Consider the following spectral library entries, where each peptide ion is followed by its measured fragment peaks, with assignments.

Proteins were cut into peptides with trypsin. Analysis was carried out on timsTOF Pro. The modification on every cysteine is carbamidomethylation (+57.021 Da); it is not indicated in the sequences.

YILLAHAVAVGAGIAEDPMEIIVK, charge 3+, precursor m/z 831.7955
359.265 6 = y3; 390.182 4; 406.240 8 = y7-H2O²⁺; 435.237 4; 440.174 6;
445.220 4; 462.763 5; 473.166 11 = internal-EDPM; 473.268 5; 478.233 5;
505.771 4; 506.221 5; 516.279 4; 541.310 5; 541.324 5;
545.778 6; 554.818 5; 557.258 6; 569.820 5; 571.269 5;
583.834 6; 602.212 10; 604.859 11; 605.362 11; 614.288 6;
626.361 6; 654.378 5; 660.797 4; 661.398 7; 699.338 7;
700.057 5; 712.429 5; 713.348 7; 726.410 5; 727.003 5;
782.449 9 = b7; 783.456 11; 797.440 7; 798.200 6; 810.032 4;
829.482 58 = y7; 833.612 7; 833.653 5; 834.061 4; 867.427 6;
881.518 29 = b8; 882.415 11; 898.428 5; 928.443 5; 944.512 63 = y8;
952.564 18 = b9; 954.564 7; 960.561 12; 1009.599 4; 1043.560 5 = y21-H2O²⁺;
1051.624 40 = b10; 1073.552 61 = y9; 1108.651 11 = b11; 1144.585 74 = y10; 1147.581 10;
1179.686 28 = b12; 1180.549 5; 1236.708 100 = b13; 1420.830 10 = b15
Confidence: 99%

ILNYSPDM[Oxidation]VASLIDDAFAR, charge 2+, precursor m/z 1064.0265
341.217 3 = b3; 365.143 2 = internal-NYS; 393.223 2 = y3; 401.177 1; 460.216 2;
476.286 4 = a4; 478.228 2 = internal-LNYS; 504.277 3 = b4; 514.250 3; 515.280 3;
546.293 2; 563.316 1 = a5; 573.301 5 = b5-H2O; 574.284 2 = b5-NH3; 579.282 4 = y5;
591.314 8 = b5; 601.301 3; 689.345 1; 694.316 6 = y6; 804.400 1;
807.400 5 = y7; 823.339 1; 893.914 2 = y16²⁺; 920.486 2 = y8; 957.446 1;
981.096 1; 1007.515 4 = y9; 1032.466 2 = b9-NH3; 1049.487 2 = b9; 1054.477 5;
1059.448 1; 1060.455 1; 1078.471 1; 1078.551 2 = y10; 1176.591 4;
1193.614 2; 1197.364 1; 1204.870 2; 1263.646 1; 1518.735 1 = y14-H2O;
1536.731 11 = y14; 1586.751 2; 1623.766 7 = y15; 1900.872 9 = y17; 2045.031 2;
2063.027 4; 2109.017 8; 2127.035 100 = precursor; 2127.419 4; 2128.939 2;
2157.933 2; 2316.198 2; 2526.283 3; 2535.291 7; 3192.673 3;
3197.565 4
Confidence: 99%